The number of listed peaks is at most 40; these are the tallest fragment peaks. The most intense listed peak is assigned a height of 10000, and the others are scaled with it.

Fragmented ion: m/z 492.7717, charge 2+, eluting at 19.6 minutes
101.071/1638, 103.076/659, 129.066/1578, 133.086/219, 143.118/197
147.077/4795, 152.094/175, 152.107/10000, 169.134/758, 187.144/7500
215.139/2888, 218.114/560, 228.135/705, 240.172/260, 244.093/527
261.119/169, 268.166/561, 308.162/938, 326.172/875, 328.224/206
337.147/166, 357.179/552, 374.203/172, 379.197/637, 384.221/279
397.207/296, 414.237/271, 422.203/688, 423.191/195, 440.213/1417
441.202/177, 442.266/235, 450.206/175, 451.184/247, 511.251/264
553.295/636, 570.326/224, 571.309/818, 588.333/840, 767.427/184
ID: TLLNEK[+68.0262]AGA
Confidence in the match: confident
Alternative assignments: nothing close
Molecular formula: C43H73N11O15; Theoretical neutral mass: 983.5288 Da; Precursor mass error: +0.1 ppm; Cleavages seen: 6 of 8; Protein match: Large ribosomal subunit protein uL29 (rpmC, P0A7M8); Residues: 55-63; Species: Escherichia coli; Measured neutral mass: 983.529 Da
Fragment ions: y2 = 147.077; y3 = 218.114; y4 = 414.237; b2 = 215.139; b3 = 328.224; b4 = 442.266; b5 = 571.309; b6 = 767.427; b6^2+ = 384.221; y2-18 = 129.066; y4-17 = 397.207; b5-18 = 553.295; a2 = 187.144; internal LN = 228.135; internal K[+68.0262]A-28 = 240.172; internal NE = 244.093; internal K[+68.0262]A = 268.166; internal EK[+68.0262]-18 = 308.162; internal EK[+68.0262] = 326.172; internal LNE = 357.179; internal NEK[+68.0262]-18 = 422.203; internal NEK[+68.0262] = 440.213; internal NEK[+68.0262]A = 511.251

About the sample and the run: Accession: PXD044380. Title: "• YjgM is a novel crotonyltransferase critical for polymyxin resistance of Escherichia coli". Material from Escherichia coli was analysed. The proteins had been digested by trypsin. Instrument: Q Exactive; fragmentation: HCD.